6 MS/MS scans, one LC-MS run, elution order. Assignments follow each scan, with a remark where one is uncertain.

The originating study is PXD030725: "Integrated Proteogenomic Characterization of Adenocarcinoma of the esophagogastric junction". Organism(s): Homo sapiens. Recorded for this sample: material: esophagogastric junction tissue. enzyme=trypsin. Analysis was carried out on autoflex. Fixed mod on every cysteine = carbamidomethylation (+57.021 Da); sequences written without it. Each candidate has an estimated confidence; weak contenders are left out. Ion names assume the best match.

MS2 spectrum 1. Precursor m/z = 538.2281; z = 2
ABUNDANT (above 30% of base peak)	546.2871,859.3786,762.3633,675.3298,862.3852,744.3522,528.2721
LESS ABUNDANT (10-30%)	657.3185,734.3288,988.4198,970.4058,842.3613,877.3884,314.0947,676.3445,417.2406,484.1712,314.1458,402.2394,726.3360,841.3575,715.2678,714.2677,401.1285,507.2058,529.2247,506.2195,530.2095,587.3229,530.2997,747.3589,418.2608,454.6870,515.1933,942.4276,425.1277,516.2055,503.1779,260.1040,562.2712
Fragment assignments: 314.0947 = b(3)-H2O, 401.1285 = b(4), 417.2406 = y(3), 528.2721 = y(4)-H2O, 529.2247 = precursor-H2O++, 546.2871 = y(4), 657.3185 = y(5)-H2O, 675.3298 = y(5), 726.3360 = y(6)-H2O, 744.3522 = y(6), 859.3786 = y(7)
Peptide call: DTDS(-h2o)EEEIR
Chance of being right: 45%
Other contenders: DTD(-h2o)SEEEIR (20%); DT(-h2o)DSEEEIR (10%); D(-h2o)TDSEEEIR (10%)

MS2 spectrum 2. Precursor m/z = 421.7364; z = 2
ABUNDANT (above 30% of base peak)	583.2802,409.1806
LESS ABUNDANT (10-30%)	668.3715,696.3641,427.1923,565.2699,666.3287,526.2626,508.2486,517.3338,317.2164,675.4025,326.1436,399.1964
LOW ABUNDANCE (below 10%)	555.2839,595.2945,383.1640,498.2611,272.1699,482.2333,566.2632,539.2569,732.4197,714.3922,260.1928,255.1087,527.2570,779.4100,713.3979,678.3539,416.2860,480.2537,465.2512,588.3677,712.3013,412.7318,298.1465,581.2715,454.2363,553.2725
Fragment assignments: none
Peptide call: unknown

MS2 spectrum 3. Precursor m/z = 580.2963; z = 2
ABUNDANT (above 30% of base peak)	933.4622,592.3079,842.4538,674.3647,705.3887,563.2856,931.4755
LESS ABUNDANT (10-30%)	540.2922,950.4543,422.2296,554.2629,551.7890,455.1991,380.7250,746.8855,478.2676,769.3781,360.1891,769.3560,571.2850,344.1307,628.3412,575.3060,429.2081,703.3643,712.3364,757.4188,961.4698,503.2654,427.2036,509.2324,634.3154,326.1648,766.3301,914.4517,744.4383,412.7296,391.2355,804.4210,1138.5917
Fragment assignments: 391.2355 = y(3), 412.7296 = y(8)-H2O++, 455.1991 = b(4), 478.2676 = y(4), 503.2654 = y(9)++, 551.7890 = y(10)++, 571.2850 = precursor-H2O++, 592.3079 = y(6), 705.3887 = y(7), 769.3560 = b(8), 842.4538 = y(8)
Peptide call: GPYHIGGSPFK
Chance of being right: 99%
PTMs: none; Formula: C55H78N14O14; Calculated monoisotopic mass: 1158.5822 Da; Matched intensity: 33%; Peptide ends: one end was not made by the enzyme

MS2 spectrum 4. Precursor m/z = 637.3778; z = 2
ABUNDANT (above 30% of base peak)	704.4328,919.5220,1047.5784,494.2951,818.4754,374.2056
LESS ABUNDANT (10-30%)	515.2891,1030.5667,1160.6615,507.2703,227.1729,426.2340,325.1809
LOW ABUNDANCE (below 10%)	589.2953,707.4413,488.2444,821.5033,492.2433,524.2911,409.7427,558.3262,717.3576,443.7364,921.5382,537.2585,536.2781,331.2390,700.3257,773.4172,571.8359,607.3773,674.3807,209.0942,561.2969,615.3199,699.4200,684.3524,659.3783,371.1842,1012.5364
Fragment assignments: 227.1729 = b(2), 374.2056 = internal-PLY, 409.7427 = y(7)++, 426.2340 = internal-TNPL, 488.2444 = internal-NPLY, 494.2951 = y(4), 515.2891 = y(9)-H2O++, 524.2911 = y(9)++, 558.3262 = internal-PLYLA, 571.8359 = y(10)-H2O++, 607.3773 = y(5), 704.4328 = y(6), 818.4754 = y(7), 919.5220 = y(8), 1030.5667 = y(9)-NH3, 1047.5784 = y(9), 1160.6615 = y(10)
Peptide call: LLQTNPLYLAK
Chance of being right: 99%
PTMs: none; Formula: C60H100N14O16; Calculated monoisotopic mass: 1272.7442 Da; Matched intensity: 75%; Peptide ends: one end was not made by the enzyme

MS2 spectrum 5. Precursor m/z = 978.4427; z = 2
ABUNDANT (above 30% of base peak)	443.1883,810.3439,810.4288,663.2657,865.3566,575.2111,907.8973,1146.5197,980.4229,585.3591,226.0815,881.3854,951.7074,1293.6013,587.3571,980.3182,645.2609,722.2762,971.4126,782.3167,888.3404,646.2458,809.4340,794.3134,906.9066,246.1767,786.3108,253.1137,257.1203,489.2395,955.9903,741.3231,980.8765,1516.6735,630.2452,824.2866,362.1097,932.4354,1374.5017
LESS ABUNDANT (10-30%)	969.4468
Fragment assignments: 246.1767 = y(2), 257.1203 = b(3), 443.1883 = b(5), 585.3591 = y(5), 645.2609 = b(7)-H2O, 646.2458 = b(7)-NH3, 663.2657 = b(7), 810.3439 = b(8), 969.4468 = precursor-H2O++, 1146.5197 = y(10), 1293.6013 = y(11)
Peptide call: AANDAGYFN(deam)DEMAPIEVK
Chance of being right: 50%

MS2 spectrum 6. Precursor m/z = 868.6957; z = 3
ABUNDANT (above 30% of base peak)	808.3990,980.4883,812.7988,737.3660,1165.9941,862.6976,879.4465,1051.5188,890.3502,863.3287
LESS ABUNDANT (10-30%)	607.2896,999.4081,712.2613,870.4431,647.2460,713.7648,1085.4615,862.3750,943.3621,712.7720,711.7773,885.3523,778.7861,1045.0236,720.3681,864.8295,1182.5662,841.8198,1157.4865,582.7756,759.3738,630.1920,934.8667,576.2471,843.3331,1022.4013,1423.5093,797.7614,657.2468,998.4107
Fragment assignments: 607.2896 = b(5), 720.3681 = b(6), 737.3660 = y(7), 808.3990 = y(8), 862.6976 = precursor-H2O+++, 879.4465 = y(9), 885.3523 = y(16)++, 980.4883 = y(10), 999.4081 = y(18)++, 1051.5188 = y(11), 1157.4865 = y(21)-NH3++, 1165.9941 = y(21)++
Peptide call: LCYVALDFEQEM(ox)ATAASSSSLEK, carrying a calcium ion in place of two protons (+37.947 Da) at an undetermined site
Chance of being right: 40%